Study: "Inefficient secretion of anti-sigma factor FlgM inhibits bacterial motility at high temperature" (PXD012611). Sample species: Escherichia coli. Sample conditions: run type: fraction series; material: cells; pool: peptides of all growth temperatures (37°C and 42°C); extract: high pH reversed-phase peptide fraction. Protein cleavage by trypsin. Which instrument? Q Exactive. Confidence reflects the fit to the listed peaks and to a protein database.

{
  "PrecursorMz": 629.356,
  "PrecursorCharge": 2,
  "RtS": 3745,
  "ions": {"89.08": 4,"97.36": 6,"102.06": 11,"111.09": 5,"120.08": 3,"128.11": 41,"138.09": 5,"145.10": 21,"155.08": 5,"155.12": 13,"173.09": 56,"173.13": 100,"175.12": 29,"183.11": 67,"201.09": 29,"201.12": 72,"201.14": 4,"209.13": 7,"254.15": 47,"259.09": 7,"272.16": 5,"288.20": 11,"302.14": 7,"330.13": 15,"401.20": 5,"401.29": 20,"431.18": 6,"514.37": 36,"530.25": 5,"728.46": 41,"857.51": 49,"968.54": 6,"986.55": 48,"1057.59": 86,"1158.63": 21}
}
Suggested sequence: VTAEEVDILLR
Confidence: firm, 99%
Mods: none
Molecular formula: C55H96N14O19
Share of listed intensity explained: 90%
Cleavages seen: 9 of 10
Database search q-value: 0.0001
Source protein: Anaerobic glycerol-3-phosphate dehydrogenase subunit A (glpA, P0A9C1)
Position in protein: 283-293
Protein's organism: Escherichia coli
Residues whose order the peaks leave open: V6-D7
Fragment matches:
- imm. E, 102.06
- int TA-CO, 145.10
- int TA-H2O, 155.08
- int TA, 173.09
- a_2, 173.13
- y_1, 175.12
- b_2-H2O, 183.11
- int AE, 201.09
- b_2, 201.12
- b_3-H2O, 254.15
- int EE, 259.09
- b_3, 272.16
- y_2, 288.20
- int TAE, 302.14
- int AEE, 330.13
- b_4, 401.20
- y_3, 401.29
- int TAEE, 431.18
- y_4, 514.37
- b_5, 530.25
- y_6, 728.46
- y_7, 857.51
- y_8-H2O, 968.54
- y_8, 986.55
- y_9, 1057.59
- y_10, 1158.63